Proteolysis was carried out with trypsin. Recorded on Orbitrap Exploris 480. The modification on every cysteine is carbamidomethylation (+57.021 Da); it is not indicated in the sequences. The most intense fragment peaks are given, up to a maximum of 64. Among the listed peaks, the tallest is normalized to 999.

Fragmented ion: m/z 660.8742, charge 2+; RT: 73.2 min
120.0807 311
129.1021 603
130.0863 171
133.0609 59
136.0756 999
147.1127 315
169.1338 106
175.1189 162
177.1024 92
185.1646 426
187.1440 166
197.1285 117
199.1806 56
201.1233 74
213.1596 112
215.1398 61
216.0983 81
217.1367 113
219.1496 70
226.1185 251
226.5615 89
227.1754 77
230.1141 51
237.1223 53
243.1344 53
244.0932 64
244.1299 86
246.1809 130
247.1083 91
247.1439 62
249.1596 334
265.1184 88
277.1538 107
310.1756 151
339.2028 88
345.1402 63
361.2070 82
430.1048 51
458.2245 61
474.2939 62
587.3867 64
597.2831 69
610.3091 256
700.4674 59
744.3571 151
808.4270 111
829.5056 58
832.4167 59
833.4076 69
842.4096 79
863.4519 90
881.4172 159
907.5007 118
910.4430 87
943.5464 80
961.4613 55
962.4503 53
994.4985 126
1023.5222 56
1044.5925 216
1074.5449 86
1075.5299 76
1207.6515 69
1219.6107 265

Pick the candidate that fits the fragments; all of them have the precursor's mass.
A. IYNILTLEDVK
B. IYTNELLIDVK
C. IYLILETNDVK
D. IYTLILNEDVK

B, that is, IYTNELLIDVK. Matched fragment ions of the b and y series: 6 for A, 10 for B, 6 for C and 7 for D.

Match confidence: 99%
Peak labels: y1-H2O = 129.1021; y1-NH3 = 130.0863; immonium Y = 136.0756; y1 = 147.1127; y2 = 246.1809; a2 = 249.1596; b2 = 277.1538; int. TNE = 345.1402; y3 = 361.2070; int. TNEL = 458.2245; y4 = 474.2939; y6 = 700.4674; y7 = 829.5056; y8 = 943.5464; y9 = 1044.5925; y10 = 1207.6515